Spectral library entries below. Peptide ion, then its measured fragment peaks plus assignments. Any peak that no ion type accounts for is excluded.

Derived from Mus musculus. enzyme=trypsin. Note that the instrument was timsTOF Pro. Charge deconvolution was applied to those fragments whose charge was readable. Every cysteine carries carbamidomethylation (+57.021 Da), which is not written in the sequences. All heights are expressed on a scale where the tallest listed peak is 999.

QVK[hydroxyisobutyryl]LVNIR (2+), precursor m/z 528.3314
• 288.206[56] "y2"
• 314.205[49] "internal VK[hydroxyisobutyryl]"
• 402.247[240] "y3"
• 425.240[318] "b3-NH3"
• 442.263[60] "b3"
• 501.313[503] "y4"
• 538.321[196] "b4-NH3"
• 541.335[33] "internal K[hydroxyisobutyryl]LVN"
• 555.346[67] "b4"
• 614.399[852] "y5"
• 637.399[33] "b5-NH3"
• 828.531[999] "y6"
• 927.604[121] "y7"
• 1055.656[824] "parent"
Posterior probability: 90%

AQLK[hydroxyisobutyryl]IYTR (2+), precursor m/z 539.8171
• 439.235[129] "y3"
• 504.297[82] "y7++"
• 527.322[159] "b4"
• 552.314[271] "y4"
• 766.444[444] "y5"
• 803.475[65] "b6"
• 879.531[999] "y6"
• 990.559[57] "y7-NH3"
Posterior probability: 90%